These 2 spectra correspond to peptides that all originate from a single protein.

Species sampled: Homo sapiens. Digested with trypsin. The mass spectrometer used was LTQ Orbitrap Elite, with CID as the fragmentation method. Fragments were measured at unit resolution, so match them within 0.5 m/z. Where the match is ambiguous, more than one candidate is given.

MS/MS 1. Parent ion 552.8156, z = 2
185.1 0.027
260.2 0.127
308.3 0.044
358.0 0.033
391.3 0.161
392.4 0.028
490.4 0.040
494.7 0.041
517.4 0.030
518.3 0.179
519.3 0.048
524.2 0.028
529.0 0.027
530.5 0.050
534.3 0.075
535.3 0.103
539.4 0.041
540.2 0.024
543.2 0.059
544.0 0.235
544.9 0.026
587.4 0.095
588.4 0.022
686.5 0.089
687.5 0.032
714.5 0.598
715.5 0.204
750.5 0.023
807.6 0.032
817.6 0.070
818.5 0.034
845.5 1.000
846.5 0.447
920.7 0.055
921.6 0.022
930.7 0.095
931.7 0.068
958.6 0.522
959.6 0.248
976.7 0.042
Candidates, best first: {"[Formyl]-RIGYPVMIK": 0.85, "something else": 0.15}
Peak assignments: 260.2 y2 +IK, 391.3 y3 +M, 587.4 y5 +PV, 750.5 y6 +Y, 807.6 y7 +G, 920.7 y8 +I, 185.1 b1 +[Formyl]-R, 518.3 b4 +IGY, 714.5 b6 +PV, 845.5 b7 +M, 958.6 b8 +I, 686.5 a6, 817.6 a7, 930.7 a8, 544.0 prec-H2O 2+, 392.4 y3 isotope, 519.3 b4 isotope, 588.4 y5 isotope, 715.5 b6 isotope, 846.5 b7 isotope, 921.6 y8 isotope, 959.6 b8 isotope

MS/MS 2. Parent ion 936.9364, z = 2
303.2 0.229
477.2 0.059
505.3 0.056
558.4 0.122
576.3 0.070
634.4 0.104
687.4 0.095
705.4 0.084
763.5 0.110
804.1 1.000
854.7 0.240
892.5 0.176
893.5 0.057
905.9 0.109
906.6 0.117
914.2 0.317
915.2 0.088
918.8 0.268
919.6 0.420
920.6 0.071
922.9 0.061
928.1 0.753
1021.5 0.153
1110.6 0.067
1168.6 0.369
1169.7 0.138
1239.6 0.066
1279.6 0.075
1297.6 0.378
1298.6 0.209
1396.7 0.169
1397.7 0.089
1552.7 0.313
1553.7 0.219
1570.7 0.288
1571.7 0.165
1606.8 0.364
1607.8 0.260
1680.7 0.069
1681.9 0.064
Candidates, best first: {"[Formyl]-HTPLVEFEEEESDKR": 0.85, "something else": 0.15}
Peak assignments: 303.2 y2 +KR, 505.3 y4 +SD, 634.4 y5 +E, 763.5 y6 +E, 892.5 y7 +E, 1021.5 y8 +E, 1168.6 y9 +F, 1297.6 y10 +E, 1396.7 y11 +V, 1606.8 y13 +PL, 804.1 y13 2+, 854.7 y14 2+ +T, 477.2 b4, 576.3 b5 +V, 705.4 b6 +E, 1110.6 b9 +FEE, 1239.6 b10 +E, 1570.7 b13 +ESD, 1279.6 y10-H2O, 558.4 b5-H2O, 687.4 b6-H2O, 1552.7 b13-H2O, 1680.7 b14-H2O, 928.1 prec-H2O 2+, 893.5 y7 isotope, 1169.7 y9 isotope, 1298.6 y10 isotope, 1397.7 y11 isotope, 1553.7 b13-H2O isotope, 1571.7 b13 isotope, 1607.8 y13 isotope

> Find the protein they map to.
Methylcrotonoyl-CoA carboxylase subunit alpha, mitochondrial (MCCC1, Q96RQ3).

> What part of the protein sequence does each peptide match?
RIGYPVMIK (197-205), HTPLVEFEEEESDKR (708-722).

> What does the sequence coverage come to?
That is 24 of 725 residues, so 3%.